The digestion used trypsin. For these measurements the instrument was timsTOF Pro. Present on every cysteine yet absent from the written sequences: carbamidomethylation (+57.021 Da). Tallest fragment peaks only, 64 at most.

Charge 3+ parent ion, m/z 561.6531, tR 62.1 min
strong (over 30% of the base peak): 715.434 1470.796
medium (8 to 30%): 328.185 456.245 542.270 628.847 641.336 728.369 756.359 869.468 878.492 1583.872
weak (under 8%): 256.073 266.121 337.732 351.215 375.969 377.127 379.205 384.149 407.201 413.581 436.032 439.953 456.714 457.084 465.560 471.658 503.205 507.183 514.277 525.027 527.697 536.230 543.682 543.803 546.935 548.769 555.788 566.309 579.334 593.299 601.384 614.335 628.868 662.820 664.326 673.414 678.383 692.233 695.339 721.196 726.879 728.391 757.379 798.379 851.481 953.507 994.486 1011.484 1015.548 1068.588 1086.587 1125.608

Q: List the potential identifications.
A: VIDVIGAHYPGTLTVK [0.99]

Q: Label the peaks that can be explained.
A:
715.43  y7
878.49  y8
1015.55  y9
1086.59  y10
543.80  y10++
628.85  y12++
678.38  y13++
1470.80  y14
1583.87  y15
328.19  b3
1068.59  y10-H2O
1125.61  y11-H2O
266.12  internal-GAH
379.21  internal-IGAH

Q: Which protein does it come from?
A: Galactocerebrosidase (GALC, A0AAA9SDL9), residues 251 to 266.

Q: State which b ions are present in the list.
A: b3.